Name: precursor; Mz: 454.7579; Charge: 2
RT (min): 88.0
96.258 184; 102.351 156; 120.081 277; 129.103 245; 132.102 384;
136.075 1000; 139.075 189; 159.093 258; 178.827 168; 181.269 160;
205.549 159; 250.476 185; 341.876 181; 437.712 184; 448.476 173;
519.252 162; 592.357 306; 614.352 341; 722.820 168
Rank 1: KGLSDLYL
How sure: 90%
Lower-ranked matches: none found
PTMs: none
Molecular formula: C42H69N9O13
Theoretical neutral mass: 907.5015 Da
Intensity explained: 35%
Bond coverage: 2 of 7
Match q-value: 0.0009
From protein: CMRF35-like molecule 8 (Cd300a, Q6SJQ0)
Protein positions: 311-318
Organism: Mus musculus
Precursor neutral mass: 907.501 Da
Order taken from the database: K1-L6
Peak labels: [(132.102, "y1+"), (614.352, "b6+"), (136.075, "Imm-Y")]

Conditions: The sample comes from Mus musculus. The sample was digested using trypsin. Measured on Orbitrap Exploris 480 (HCD).